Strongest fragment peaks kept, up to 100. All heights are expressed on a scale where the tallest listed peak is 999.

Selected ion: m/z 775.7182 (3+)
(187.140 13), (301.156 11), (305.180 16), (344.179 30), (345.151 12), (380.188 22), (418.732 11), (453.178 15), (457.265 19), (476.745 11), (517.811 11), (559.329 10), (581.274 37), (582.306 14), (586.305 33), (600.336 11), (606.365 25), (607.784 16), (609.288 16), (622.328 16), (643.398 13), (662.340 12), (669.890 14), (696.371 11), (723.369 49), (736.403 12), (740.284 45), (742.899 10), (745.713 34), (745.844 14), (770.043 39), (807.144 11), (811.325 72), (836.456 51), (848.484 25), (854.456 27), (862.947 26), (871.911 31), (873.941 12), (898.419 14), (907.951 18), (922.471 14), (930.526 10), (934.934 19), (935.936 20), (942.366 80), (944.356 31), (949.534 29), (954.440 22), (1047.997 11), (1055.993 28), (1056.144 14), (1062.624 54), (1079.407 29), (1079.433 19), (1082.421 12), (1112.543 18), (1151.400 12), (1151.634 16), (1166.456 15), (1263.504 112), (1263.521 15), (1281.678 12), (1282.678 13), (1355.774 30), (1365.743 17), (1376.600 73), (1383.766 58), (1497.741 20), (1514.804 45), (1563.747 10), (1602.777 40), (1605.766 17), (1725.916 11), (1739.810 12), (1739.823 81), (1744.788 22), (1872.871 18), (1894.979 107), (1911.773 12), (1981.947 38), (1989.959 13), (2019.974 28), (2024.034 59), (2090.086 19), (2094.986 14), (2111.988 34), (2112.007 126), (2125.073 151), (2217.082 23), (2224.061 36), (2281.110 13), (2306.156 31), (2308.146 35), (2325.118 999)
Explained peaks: [(740.284, "y5"), (811.325, "y6"), (942.366, "y7"), (1079.433, "y8"), (1166.456, "y9"), (1263.504, "y10"), (1376.600, "y11"), (1602.777, "y13"), (1739.823, "y14"), (934.934, "y15++"), (1981.947, "y16"), (1055.993, "y17++"), (2224.061, "y18"), (1112.543, "y18++"), (344.179, "b3"), (457.265, "b4"), (586.305, "b5"), (723.369, "b6"), (836.456, "b7"), (418.732, "b7++"), (949.534, "b8"), (1062.624, "b9"), (1383.766, "b12"), (1514.804, "b13"), (1365.743, "b12-H2O"), (1355.774, "a12"), (770.043, "prec-NH3+++"), (2325.118, "prec")]
Best candidate: TLELEHLILPSHMAC(cam)C(cam)LC(cam)K
Reliability: 0.90
Molecular formula: C99H165N27O29S4
Calculated monoisotopic mass: 2324.1149 Da
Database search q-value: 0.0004
Protein match: Leucine rich repeat containing 37 (Lrrc37, A2A9H6)
Measured neutral mass: 2324.133 Da
Order not fixed by the main ion series: C15-K19

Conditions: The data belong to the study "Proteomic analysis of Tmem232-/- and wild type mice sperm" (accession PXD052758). The sample under study is from Mus musculus. Conditions of this sample: material: sperm from caudal epididymis; time: 8 weeks old; multiplexed genotypes: Tmem232 knockout and wild type. Enzyme used for proteolysis: trypsin. Source instrument: timsTOF Pro. Charge deconvolution was applied to those fragments whose charge was readable.